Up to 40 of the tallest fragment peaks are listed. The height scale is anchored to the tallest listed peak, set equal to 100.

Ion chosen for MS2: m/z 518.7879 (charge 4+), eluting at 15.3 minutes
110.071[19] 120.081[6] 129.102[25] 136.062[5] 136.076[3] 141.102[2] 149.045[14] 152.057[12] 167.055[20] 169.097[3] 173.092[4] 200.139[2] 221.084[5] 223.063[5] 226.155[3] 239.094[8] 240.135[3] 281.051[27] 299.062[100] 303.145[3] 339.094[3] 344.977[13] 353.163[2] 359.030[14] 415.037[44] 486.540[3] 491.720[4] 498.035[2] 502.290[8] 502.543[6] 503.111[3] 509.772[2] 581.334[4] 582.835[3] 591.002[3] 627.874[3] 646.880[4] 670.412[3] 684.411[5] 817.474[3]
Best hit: KRLEKRPSSTALHQHHF (90%)
Modified residues: none
Molecular formula: C91H146N32O24
Precursor error: +1.8 ppm
Bond coverage: 4 of 16
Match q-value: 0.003
Neutral mass: 2071.122 Da
Stretches of unproven order: K1-A11, Q14-H15, H16-F17
Annotation: immonium H = 110.071, immonium F = 120.081, y2 = 303.145, y5^2+ = 353.163, b13^3+ = 502.290, b11^2+ = 627.874, b12^2+ = 684.411

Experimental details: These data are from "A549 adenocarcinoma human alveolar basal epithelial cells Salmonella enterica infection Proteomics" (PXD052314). Organisms in this study: Escherichia coli and Homo sapiens. Experimental condition: strain: A549; material: cells. Digestion protocol: none (no protease). Peptides were fragmented with HCD and the spectra were recorded on Orbitrap Exploris 480.